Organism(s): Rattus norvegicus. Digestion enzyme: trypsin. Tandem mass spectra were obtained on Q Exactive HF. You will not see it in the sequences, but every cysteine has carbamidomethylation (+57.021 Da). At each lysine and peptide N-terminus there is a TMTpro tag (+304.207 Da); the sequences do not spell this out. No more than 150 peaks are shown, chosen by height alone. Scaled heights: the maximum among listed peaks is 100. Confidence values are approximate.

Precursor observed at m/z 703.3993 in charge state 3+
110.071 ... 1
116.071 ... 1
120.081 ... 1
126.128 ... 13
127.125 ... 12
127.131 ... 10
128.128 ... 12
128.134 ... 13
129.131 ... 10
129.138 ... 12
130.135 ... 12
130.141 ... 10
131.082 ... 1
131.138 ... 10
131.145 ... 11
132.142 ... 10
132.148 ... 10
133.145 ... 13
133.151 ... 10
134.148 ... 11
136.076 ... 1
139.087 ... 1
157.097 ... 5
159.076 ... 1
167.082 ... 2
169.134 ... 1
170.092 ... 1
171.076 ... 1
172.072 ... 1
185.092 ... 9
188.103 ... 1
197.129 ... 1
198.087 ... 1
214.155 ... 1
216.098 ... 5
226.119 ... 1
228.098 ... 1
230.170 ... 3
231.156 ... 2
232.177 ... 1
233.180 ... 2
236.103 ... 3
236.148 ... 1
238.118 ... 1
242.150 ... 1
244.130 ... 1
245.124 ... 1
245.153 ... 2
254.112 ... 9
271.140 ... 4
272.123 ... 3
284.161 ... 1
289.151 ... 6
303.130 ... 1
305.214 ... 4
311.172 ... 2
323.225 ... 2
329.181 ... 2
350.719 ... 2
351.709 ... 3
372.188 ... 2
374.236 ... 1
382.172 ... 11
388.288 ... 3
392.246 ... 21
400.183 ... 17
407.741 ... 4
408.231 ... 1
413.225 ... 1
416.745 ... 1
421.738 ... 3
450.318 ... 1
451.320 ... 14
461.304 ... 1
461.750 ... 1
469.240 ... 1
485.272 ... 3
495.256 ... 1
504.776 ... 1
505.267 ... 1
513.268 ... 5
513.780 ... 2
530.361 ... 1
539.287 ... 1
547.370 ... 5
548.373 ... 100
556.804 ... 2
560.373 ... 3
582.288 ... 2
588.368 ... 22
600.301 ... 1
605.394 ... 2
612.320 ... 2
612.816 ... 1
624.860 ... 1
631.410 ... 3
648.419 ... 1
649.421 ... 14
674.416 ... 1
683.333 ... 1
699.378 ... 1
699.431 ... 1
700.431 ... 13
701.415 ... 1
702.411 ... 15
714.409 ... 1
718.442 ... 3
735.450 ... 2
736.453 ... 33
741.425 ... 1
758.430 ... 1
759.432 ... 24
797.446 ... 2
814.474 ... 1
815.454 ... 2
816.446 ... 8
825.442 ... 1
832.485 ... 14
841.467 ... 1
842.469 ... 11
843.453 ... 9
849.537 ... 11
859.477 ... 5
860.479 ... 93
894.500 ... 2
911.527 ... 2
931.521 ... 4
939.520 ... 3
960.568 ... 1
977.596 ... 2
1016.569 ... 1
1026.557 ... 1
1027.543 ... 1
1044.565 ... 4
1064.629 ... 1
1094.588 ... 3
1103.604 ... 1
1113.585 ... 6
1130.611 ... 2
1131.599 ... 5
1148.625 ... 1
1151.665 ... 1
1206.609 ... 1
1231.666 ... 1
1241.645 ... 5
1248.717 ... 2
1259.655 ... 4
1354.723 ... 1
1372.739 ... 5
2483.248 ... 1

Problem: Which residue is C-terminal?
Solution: K = lysine.

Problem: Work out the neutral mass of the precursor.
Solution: The value is 2107.176 Da, the product of (m/z − 1.00728) and 3.

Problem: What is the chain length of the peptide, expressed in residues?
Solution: 15 residues.

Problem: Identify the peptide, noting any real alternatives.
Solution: SPVNGTPSSQLSTPK (confidence 99%)

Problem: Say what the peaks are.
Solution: [(126.128, "reporter ion"), (127.125, "reporter ion"), (127.131, "reporter ion"), (128.128, "reporter ion"), (128.134, "reporter ion"), (129.131, "reporter ion"), (129.138, "reporter ion"), (130.135, "reporter ion"), (130.141, "reporter ion"), (131.082, "GT-CO internal"), (131.138, "reporter ion"), (131.145, "reporter ion"), (132.142, "reporter ion"), (132.148, "reporter ion"), (133.145, "reporter ion"), (133.151, "reporter ion"), (134.148, "reporter ion"), (157.097, "PS-CO internal"), (159.076, "GT internal"), (167.082, "PS-H2O internal"), (169.134, "PV-CO internal"), (172.072, "NG internal"), (185.092, "PS internal"), (188.103, "SQ-CO internal"), (197.129, "PV internal"), (198.087, "SQ-H2O internal"), (214.155, "QL-CO internal"), (216.098, "SQ internal"), (242.150, "QL internal"), (254.112, "PSS-H2O internal"), (271.140, "VNG internal"), (272.123, "PSS internal"), (303.130, "SSQ internal"), (305.214, "cleaved tag"), (311.172, "PVN internal"), (329.181, "SQL internal"), (372.188, "VNGT internal"), (392.246, "b1"), (400.183, "PSSQ internal"), (451.320, "y1"), (461.304, "a2"), (469.240, "PVNGT internal"), (513.268, "PSSQL internal"), (530.361, "y2-H2O"), (548.373, "y2"), (560.373, "a3"), (588.368, "b3"), (600.301, "PSSQLS internal"), (624.860, "y9++"), (631.410, "y3-H2O"), (649.421, "y3"), (718.442, "y4-H2O"), (736.453, "y4"), (741.425, "b5-H2O"), (759.432, "b5"), (832.485, "a6"), (842.469, "b6-H2O"), (843.453, "b6-NH3"), (849.537, "y5"), (860.479, "b6"), (939.520, "b7-H2O"), (960.568, "y6-NH3"), (977.596, "y6"), (1016.569, "a8"), (1026.557, "b8-H2O"), (1027.543, "b8-NH3"), (1044.565, "b8"), (1064.629, "y7"), (1103.604, "a9"), (1113.585, "b9-H2O"), (1131.599, "b9"), (1151.665, "y8"), (1231.666, "a10"), (1241.645, "b10-H2O"), (1248.717, "y9"), (1259.655, "b10"), (1354.723, "b11-H2O"), (1372.739, "b11")]

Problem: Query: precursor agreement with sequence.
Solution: The expected m/z is 703.3996, making the error -0.5 ppm.

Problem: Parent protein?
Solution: Serine/threonine-protein kinase DCLK2 (Dclk2, Q5MPA9), residues 334 to 348.

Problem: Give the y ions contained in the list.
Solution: y1, y2, y3, y4, y5, y6, y7, y8 and y9.